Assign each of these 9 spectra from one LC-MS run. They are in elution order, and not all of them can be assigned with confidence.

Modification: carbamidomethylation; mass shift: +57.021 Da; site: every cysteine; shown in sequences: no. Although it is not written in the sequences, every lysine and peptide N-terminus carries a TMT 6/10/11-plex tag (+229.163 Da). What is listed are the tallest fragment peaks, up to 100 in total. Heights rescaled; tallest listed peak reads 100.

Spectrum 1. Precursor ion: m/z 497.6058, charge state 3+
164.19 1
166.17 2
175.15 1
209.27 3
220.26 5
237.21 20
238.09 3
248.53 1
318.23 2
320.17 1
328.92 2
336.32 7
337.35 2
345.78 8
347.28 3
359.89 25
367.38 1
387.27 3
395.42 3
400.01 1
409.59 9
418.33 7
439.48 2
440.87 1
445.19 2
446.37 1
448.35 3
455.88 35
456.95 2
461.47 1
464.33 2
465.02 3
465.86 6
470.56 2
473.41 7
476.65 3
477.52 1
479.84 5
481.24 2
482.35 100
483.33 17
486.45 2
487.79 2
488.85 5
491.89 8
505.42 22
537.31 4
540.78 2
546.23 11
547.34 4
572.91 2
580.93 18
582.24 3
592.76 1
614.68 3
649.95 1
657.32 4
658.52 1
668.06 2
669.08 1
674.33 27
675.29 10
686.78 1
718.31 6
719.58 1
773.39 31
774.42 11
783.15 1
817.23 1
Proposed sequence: HDVHVQQATAR
How sure: very high
Monoisotopic mass: 1489.7953 Da
Backbone bonds with an ion: 7 of 10
Source protein: Lysine methyltransferase (PAPYR_2604, A0ABQ8UPN8)
Labelled peaks: y3+ +TAR (347.28); y4+ +A (418.33); y5+ +Q (546.23); y6+ +Q (674.33); y7+ +V (773.39); y7++ (387.27); y8++ +H (455.88); y9++ +V (505.42); b2+ +HD (482.35); b4+ +VH (718.31); b4++ (359.89); b5++ +V (409.59); b6++ +Q (473.41); b7++ +Q (537.31); y6-NH3+ (657.32); b2+ 13C (483.33); y5+ 13C (547.34); y6+ 13C (675.29); y7+ 13C (774.42)

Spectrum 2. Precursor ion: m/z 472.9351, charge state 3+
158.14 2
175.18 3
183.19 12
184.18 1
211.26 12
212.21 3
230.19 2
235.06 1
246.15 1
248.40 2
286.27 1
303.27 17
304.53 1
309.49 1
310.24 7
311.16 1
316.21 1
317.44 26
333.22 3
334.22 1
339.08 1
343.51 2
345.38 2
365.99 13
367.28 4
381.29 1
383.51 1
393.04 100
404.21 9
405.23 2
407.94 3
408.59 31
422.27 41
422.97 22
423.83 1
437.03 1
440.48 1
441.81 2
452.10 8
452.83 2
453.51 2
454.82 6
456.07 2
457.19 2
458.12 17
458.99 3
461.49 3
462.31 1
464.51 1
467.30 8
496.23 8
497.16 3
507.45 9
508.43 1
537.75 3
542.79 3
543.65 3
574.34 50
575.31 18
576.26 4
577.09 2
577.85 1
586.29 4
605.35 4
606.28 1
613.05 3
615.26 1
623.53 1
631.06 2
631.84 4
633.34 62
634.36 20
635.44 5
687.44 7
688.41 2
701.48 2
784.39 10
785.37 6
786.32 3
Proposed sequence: HEHPLVAASAR
How sure: very high
Monoisotopic mass: 1415.7836 Da
Backbone bonds with an ion: 9 of 10
Source protein: Nucleolar complex-associated protein 3 (PAPYR_877, A0ABQ8UT17)
Labelled peaks: y1+ +R (175.18); y3+ +SA (333.22); y4+ +A (404.21); y6+ +VA (574.34); y7+ +L (687.44); y8+ +P (784.39); y8++ (393.04); y9++ +H (461.49); b1+ +H (367.28); b2+ +E (496.23); b3+ +H (633.34); b3++ (317.44); b4++ +P (365.99); b5++ +L (422.27); b7++ +VA (507.45); b8++ +A (542.79); b9++ +S (586.29); a3+ (605.35); parent-H2O+++ (467.30); y4+ 13C (405.23); b2+ 13C (497.16); y6+ 13C (575.31); b3+ 13C (634.36); y7+ 13C (688.41); y8+ 13C (785.37)

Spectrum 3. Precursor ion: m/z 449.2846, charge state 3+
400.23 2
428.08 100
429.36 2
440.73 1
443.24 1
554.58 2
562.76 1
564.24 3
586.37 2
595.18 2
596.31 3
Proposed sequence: QM[Oxidation]IPVKR
How sure: low
Labelled peaks: b6++ (586.37)

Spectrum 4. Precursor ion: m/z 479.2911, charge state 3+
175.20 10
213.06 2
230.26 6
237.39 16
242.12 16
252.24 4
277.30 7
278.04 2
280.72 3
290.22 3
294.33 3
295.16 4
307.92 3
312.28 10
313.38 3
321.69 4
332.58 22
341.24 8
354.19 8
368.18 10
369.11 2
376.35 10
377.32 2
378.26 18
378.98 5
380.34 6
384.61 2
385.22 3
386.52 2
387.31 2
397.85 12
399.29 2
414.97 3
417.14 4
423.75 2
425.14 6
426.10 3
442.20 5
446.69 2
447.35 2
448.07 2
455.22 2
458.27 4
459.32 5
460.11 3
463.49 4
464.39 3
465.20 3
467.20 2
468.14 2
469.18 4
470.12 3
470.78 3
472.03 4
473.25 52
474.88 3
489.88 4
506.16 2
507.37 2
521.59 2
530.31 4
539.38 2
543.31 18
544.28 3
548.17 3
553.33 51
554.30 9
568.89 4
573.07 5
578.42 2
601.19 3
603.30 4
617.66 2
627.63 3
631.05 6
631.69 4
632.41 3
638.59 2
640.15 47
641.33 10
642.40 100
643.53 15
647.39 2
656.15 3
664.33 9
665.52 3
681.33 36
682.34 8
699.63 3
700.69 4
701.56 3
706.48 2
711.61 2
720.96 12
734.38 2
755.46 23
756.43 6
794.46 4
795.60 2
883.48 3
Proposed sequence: IEAVIQAGIHR
How sure: very high
Monoisotopic mass: 1434.8510 Da
Backbone bonds with an ion: 7 of 10
Labelled peaks: y1+ +R (175.20); y2+ +H (312.28); y4++ +GI (242.12); y5+ +A (553.33); y6+ +Q (681.33); y6++ (341.24); y7+ +I (794.46); y7++ (397.85); b3+ +IEA (543.31); b4+ +V (642.40); b5+ +I (755.46); b5++ (378.26); b6+ +Q (883.48); y6-NH3+ (664.33); parent-H2O+++ (473.25); b3+ 13C (544.28); y5+ 13C (554.30); b4+ 13C (643.53); y6-NH3+ 13C (665.52); y6+ 13C (682.34); b5+ 13C (756.43); y7+ 13C (795.60)

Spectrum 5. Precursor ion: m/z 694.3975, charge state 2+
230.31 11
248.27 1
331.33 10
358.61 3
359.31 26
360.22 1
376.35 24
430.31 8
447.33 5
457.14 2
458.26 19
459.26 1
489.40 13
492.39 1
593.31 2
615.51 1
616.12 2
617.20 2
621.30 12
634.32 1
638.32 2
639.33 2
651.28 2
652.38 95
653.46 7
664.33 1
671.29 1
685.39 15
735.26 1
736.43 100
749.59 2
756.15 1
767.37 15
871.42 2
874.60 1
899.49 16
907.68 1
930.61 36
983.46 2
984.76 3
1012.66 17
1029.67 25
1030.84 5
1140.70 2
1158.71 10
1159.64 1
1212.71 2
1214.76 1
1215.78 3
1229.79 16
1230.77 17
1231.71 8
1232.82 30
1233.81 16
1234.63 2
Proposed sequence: EVYDYLK
How sure: very high
Monoisotopic mass: 1386.7801 Da
Backbone bonds with an ion: 6 of 6
Source protein: Vacuolar protein sorting-associated protein 29 (PAPYR_1589, A0ABQ8URZ9)
Labelled peaks: y1+ +K (376.35); y2+ +L (489.40); y3+ +Y (652.38); y4+ +D (767.37); y5+ +Y (930.61); y6+ +V (1029.67); b2+ +EV (458.26); b3+ +Y (621.30); b4+ +D (736.43); b5+ +Y (899.49); b6+ +L (1012.66); a1+ (331.33); a2+ (430.31); a3+ (593.31); b1+ or y1-NH3+ (359.31); parent-H2O++ (685.39); b2+ 13C (459.26); y3+ 13C (653.46); y6+ 13C (1030.84)

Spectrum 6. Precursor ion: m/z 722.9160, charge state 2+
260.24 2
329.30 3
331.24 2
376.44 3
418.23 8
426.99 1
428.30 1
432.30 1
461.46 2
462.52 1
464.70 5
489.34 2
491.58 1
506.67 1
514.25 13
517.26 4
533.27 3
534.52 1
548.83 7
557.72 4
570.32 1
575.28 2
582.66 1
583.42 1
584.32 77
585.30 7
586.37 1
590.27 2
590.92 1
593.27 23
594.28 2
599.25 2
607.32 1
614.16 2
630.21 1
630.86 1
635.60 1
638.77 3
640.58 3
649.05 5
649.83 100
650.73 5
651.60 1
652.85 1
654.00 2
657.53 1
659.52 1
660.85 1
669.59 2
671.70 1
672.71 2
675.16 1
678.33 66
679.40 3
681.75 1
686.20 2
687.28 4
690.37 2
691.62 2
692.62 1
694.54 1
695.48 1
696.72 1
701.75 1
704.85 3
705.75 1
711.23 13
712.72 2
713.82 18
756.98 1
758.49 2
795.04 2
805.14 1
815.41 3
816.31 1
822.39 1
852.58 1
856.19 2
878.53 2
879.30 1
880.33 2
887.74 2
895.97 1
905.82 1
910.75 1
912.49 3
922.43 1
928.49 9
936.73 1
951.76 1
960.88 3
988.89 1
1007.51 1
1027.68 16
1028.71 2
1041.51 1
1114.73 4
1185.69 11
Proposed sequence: TTTGPAGLVSALGA
How sure: high
Monoisotopic mass: 1443.8136 Da
Backbone bonds with an ion: 5 of 13
Source protein: Component of dynein regulatory complex (PAPYR_5113, A0ABQ8UIJ5)
Labelled peaks: y3+ +LGA (260.24); y5+ +SA (418.23); y6+ +V (517.26); y11+ (912.49); b3+ +TTT (533.27); b7+ (815.41); b8+ +L (928.49); b9+ +V (1027.68); b11+ +SA (1185.69); parent-H2O++ (713.82); b7+ 13C (816.31); b9+ 13C (1028.71)

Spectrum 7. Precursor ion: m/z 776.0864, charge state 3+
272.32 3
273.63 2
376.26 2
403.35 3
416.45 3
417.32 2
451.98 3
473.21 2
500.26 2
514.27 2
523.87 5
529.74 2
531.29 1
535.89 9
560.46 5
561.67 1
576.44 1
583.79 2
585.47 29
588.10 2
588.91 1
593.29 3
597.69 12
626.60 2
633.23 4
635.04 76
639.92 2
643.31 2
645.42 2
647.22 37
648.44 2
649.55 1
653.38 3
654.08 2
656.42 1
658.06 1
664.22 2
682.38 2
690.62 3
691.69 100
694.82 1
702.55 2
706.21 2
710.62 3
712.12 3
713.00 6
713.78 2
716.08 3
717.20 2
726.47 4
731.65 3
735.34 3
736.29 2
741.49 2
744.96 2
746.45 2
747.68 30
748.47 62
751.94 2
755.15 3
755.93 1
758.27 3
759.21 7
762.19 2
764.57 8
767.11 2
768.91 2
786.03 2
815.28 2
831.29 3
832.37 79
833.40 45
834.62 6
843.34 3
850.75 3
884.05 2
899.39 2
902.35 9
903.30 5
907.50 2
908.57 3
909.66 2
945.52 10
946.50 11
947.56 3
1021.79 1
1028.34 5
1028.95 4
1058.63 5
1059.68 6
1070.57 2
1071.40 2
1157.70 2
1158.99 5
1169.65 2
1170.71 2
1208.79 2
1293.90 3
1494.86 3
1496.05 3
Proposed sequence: SEGGAAEAPAVVLLPFGQMPR
How sure: very high
Monoisotopic mass: 2325.2354 Da
Backbone bonds with an ion: 12 of 20
Source protein: Ribonucleases P/MRP protein subunit RPP40 (PAPYR_2022, A0ABQ8URI4)
Labelled peaks: y2+ +PR (272.32); y3+ +M (403.35); y6+ +FGQ (735.34); y7+ +P (832.37); y8+ +L (945.52); y9+ +L (1058.63); y13++ (713.00); y14+ +A (1496.05); b4+ (560.46); b6+ +AA (702.55); b7+ +E (831.29); b8+ +A (902.35); b10++ +PA (535.89); b11++ +V (585.47); b12++ +V (635.04); b13++ +L (691.69); b14+ +L (1494.86); y6+ 13C (736.29); y7+ 13C (833.40); b8+ 13C (903.30)

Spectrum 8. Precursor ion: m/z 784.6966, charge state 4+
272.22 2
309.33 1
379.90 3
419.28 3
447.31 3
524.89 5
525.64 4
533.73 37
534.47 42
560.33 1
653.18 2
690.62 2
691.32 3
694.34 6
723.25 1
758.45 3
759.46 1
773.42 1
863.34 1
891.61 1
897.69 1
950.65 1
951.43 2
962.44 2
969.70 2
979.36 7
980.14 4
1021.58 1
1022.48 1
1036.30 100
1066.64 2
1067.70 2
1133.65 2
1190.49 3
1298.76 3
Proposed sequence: VVASLQAAGVEHVDFFGIPPNPTLAK
How sure: high
Monoisotopic mass: 3134.7534 Da
Backbone bonds with an ion: 4 of 25
Source protein: NADH-dependent butanol dehydrogenase A (PAPYR_276, A0ABQ8UVA6)
Labelled peaks: y2+ +AK (447.31); y5+ +PTL (758.45); y5++ (379.90); y8+ +PPN (1066.64); y8++ (533.73); b17++ (979.36); y5+ 13C (759.46); y8+ 13C (1067.70)

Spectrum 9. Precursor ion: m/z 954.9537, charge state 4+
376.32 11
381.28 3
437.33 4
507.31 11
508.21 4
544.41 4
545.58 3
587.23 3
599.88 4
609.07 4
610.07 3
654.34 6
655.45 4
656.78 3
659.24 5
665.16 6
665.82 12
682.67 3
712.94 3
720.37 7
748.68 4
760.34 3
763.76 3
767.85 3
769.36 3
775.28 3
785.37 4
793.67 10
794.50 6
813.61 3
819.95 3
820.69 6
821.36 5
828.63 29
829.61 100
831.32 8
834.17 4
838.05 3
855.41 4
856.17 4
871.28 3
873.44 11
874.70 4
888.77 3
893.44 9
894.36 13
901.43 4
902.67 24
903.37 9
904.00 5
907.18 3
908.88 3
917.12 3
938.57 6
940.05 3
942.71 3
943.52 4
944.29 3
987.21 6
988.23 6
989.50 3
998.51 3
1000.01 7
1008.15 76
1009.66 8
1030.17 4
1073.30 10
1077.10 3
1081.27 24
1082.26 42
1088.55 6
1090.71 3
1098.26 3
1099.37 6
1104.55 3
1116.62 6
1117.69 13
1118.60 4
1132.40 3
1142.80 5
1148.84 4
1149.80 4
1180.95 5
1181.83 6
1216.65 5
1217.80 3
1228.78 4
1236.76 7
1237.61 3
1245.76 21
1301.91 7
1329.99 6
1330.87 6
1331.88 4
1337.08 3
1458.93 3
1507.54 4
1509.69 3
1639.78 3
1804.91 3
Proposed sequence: SQVDTLNTQIQQAFPMFGSCTSCMSNFMK
How sure: high
Monoisotopic mass: 3815.7855 Da
Backbone bonds with an ion: 12 of 28
Source protein: Niemann-Pick type protein 1B (PAPYR_1949, A0ABQ8UVJ2)
Labelled peaks: y1+ +K (376.32); y2+ +M (507.31); y3+ +F (654.34); y17++ (1116.62); b3+ +SQV (544.41); b4+ +D (659.24); b5+ +T (760.34); b6+ +L (873.44); b8+ +NT (1088.55); b9+ +Q (1216.65); b10++ +I (665.82); b12++ +QQ (793.67); b14++ +AF (902.67); b13-NH3+ (1639.78); y13++ or b14-H2O++ (893.44); y16++ or b17-H2O++ (1081.27); y2+ 13C (508.21); b9+ 13C (1217.80)

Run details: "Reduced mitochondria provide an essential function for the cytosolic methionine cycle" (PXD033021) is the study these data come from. The sample originates from Paratrimastix pyriformis. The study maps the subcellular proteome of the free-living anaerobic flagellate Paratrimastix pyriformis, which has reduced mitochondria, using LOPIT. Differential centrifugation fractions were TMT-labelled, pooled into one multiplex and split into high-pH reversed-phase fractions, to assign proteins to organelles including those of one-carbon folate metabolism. Recorded for this sample: material: cells; tmt channels: differential centrifugation subcellular fractions (LOPIT). Digestion: trypsin. MS/MS on Orbitrap Fusion, fragmentation by CID. Fragment m/z values are accurate only to about 0.5.